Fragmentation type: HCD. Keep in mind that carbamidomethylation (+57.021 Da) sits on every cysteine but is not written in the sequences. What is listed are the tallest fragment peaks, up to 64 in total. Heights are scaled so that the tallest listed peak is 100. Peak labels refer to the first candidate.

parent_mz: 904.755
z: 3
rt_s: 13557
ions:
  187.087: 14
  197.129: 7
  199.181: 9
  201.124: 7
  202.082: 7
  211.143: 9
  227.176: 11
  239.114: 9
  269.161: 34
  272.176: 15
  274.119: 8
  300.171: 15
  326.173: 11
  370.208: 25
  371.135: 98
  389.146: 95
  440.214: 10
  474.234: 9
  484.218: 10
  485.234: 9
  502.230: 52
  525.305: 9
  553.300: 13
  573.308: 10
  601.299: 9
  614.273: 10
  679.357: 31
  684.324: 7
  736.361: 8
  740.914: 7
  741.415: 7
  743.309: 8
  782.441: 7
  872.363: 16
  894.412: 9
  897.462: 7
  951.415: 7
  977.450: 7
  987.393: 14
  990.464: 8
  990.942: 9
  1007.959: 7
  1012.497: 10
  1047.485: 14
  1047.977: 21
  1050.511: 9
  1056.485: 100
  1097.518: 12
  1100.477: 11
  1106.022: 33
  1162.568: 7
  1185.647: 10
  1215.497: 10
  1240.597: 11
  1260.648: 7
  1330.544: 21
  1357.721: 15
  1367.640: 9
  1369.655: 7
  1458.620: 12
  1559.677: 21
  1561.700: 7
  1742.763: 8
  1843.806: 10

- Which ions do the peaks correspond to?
  - 1056.485: y18++
- 371.135: b3-H2O+
- 389.146: b3+
- 502.230: b4+
- 269.161: y2+
- 1106.022: y19++
- 370.208: y3+
- 1559.677: y13+
- 1330.544: y11+
- 1047.977: y18-NH3++
- 872.363: y7+
- 272.176: internal WI-CO
- 300.171: internal WI
- 987.393: y8+
- 1047.485: y18-H2O++
- 553.300: internal PLDNL
- 1097.518: y19-NH3++
- 1458.620: y12+
- 326.173: internal PLD
- 1100.477: y9+
- 614.273: y5+
- 484.218: b4-H2O+
- 1215.497: y10+
- 573.308: a5+
- 440.214: internal PLDN
- 239.114: internal TH
- 474.234: a4+
- 601.299: b5+
- 485.234: y4+
- 211.143: internal PL
- 274.119: internal SW
- 951.415: y16++
- 1007.959: y17++
- 1162.568: y20++
- 197.129: internal VP

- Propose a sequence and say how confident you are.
  DSWIVPLDNLTKDDLDEEEDTHL (very strong)

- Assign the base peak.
  Assignment for m/z 1056.485: y18++, i.e. the last 18 residues (PLDNLTKDDLDEEEDTHL), charge 2+.

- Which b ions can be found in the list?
  b3, b4 and b5.

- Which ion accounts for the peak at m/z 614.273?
  The ion y5+ accounts for m/z 614.273: the last 5 residues (EDTHL), charge 1+.

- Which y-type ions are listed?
  y2, y3, y4, y5, y7, y8, y9, y10, y11, y12, y13, y16, y17, y18, y19 and y20.